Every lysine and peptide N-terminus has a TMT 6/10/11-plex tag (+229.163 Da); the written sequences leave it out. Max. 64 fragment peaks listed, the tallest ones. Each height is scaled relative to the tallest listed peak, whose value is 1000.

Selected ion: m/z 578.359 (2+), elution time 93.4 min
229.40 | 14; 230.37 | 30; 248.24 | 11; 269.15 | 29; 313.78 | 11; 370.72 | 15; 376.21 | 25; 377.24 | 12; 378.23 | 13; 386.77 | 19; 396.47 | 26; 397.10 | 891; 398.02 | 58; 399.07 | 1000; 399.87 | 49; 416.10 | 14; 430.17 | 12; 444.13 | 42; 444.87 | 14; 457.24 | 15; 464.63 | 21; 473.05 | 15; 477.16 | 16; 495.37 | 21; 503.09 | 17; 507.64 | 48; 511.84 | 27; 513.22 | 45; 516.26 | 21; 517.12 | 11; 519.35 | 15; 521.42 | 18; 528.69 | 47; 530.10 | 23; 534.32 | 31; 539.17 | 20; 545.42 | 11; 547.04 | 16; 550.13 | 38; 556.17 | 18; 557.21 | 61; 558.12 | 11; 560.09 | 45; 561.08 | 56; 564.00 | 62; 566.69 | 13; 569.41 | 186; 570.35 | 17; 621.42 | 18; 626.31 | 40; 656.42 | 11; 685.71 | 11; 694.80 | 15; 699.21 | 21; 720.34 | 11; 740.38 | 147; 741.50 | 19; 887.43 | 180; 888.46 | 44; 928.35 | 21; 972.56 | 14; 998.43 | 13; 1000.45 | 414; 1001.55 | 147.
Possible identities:
  GLLINFIH: secure, 99%
Modifications: only the fixed ones
Calculated mass: 1154.7015 Da
Peptide ends: one end was not made by the enzyme
Interpreted peaks:
229.40 | 14 <unknown>; 230.37 | 30 <unknown>; 248.24 | 11 <unknown>; 269.15 | 29 <y2>; 313.78 | 11 <unknown>; 370.72 | 15 <unknown>; 376.21 | 25 <unknown>; 377.24 | 12 <unknown>; 378.23 | 13 <unknown>; 386.77 | 19 <unknown>; 396.47 | 26 <unknown>; 397.10 | 891 <unknown>; 398.02 | 58 <unknown>; 399.07 | 1000 <y3-NH3>; 399.87 | 49 <unknown>; 416.10 | 14 <unknown>; 430.17 | 12 <unknown>; 444.13 | 42 <unknown>; 444.87 | 14 <unknown>; 457.24 | 15 <unknown>; 464.63 | 21 <unknown>; 473.05 | 15 <unknown>; 477.16 | 16 <unknown>; 495.37 | 21 <b3-H2O>; 503.09 | 17 <unknown>; 507.64 | 48 <unknown>; 511.84 | 27 <unknown>; 513.22 | 45 <b3>; 516.26 | 21 <unknown>; 517.12 | 11 <unknown>; 519.35 | 15 <unknown>; 521.42 | 18 <unknown>; 528.69 | 47 <unknown>; 530.10 | 23 <y4>; 534.32 | 31 <unknown>; 539.17 | 20 <unknown>; 545.42 | 11 <unknown>; 547.04 | 16 <unknown>; 550.13 | 38 <unknown>; 556.17 | 18 <unknown>; 557.21 | 61 <unknown>; 558.12 | 11 <unknown>; 560.09 | 45 <unknown>; 561.08 | 56 <unknown>; 564.00 | 62 <unknown>; 566.69 | 13 <unknown>; 569.41 | 186 <p-H2O^2+>; 570.35 | 17 <unknown>; 621.42 | 18 <unknown>; 626.31 | 40 <b4>; 656.42 | 11 <unknown>; 685.71 | 11 <unknown>; 694.80 | 15 <unknown>; 699.21 | 21 <unknown>; 720.34 | 11 <unknown>; 740.38 | 147 <b5>; 741.50 | 19 <b5 iso1>; 887.43 | 180 <b6>; 888.46 | 44 <b6 iso1>; 928.35 | 21 <unknown>; 972.56 | 14 <unknown>; 998.43 | 13 <unknown>; 1000.45 | 414 <b7>; 1001.55 | 147 <b7 iso1>.

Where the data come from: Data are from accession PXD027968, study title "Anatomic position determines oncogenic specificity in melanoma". The sample originates from Homo sapiens. Experimental condition: strain: WM3918; material: melanoma cells; genotype: CRKL overexpression; extract: anti-V5 immunoprecipitation; multiplexed groups: V5-tagged CRKL bait (6 replicates) and untagged CRKL control (5 replicates). Protease: trypsin. MS/MS on Orbitrap Fusion Lumos, fragmentation by CID. MS2 resolution: low (0.5 m/z tolerance).